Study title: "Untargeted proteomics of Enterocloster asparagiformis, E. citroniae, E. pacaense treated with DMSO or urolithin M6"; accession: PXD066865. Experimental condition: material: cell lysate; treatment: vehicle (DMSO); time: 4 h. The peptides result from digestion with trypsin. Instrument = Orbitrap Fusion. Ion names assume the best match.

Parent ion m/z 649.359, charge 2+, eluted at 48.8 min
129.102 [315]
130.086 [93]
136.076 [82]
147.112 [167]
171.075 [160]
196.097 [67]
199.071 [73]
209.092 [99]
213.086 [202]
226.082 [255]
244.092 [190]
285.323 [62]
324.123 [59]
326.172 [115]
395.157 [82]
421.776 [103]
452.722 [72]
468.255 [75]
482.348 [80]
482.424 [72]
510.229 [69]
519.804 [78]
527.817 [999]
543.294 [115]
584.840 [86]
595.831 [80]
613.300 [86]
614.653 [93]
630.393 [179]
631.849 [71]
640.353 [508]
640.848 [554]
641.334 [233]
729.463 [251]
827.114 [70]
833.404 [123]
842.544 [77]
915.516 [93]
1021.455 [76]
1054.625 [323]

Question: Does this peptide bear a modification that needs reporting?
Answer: Nope.

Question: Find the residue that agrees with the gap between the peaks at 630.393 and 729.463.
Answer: With a residue mass of 99.068, valine (V) matches the gap of 99.070.

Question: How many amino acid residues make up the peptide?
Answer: 11 residues.

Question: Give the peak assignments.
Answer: 147.112: y1, 630.393: y5, 729.463: y6, 842.544: y7, 421.776: y7++, 1054.625: y9, 527.817: y9++, 584.840: y10++, 244.092: b2, 129.102: y1-H2O, 130.086: y1-NH3, 226.082: b2-H2O, 640.353: precursor-H2O++, 640.848: precursor-NH3++, 213.086: internal PD, 326.172: internal PDI

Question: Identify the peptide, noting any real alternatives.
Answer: ENPDIVKQNIK
Match probability: 0.99